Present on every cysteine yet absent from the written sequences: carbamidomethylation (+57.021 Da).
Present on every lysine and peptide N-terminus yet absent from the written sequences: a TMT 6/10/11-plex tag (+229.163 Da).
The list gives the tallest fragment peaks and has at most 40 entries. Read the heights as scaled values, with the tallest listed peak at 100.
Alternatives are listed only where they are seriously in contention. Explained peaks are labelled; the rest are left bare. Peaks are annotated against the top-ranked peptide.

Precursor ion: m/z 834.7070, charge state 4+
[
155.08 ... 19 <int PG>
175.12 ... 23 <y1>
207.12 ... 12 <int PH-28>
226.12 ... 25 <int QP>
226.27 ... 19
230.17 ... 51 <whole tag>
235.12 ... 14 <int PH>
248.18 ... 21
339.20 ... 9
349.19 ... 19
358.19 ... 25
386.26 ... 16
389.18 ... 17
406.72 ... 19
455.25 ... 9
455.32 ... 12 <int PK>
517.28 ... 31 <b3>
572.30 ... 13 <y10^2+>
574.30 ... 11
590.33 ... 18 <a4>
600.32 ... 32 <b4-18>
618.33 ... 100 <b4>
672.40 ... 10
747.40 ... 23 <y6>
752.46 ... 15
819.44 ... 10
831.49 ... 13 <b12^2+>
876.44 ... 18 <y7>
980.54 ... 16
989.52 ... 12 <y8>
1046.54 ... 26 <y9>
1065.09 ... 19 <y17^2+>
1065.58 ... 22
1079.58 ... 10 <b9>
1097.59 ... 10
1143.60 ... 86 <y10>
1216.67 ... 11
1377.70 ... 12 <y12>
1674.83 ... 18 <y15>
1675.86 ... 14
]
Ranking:
  ASETPPPVAQPKPEAPHPGLETTLQER [good, 90%]
Modified residues: only the fixed ones
Protein: Coiled-coil and C2 domain-containing protein 1A (CC2D1A, Q6P1N0)
Position in protein: 117-143
Taxon: Homo sapiens
Precursor neutral mass: 3334.799 Da
Residues the ladder does not order: A1-E3, P5-A9, P11-K12, P13-A15, P16-H17, T22-E26

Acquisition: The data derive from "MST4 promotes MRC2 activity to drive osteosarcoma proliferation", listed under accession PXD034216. Sample species: Homo sapiens. Experimental condition: strain: SaOS-2; material: osteosarcoma cells; tmt mix: MST4 overexpression and empty vector control, three replicates each. The proteins were cleaved with trypsin. Acquired on Orbitrap Fusion with HCD.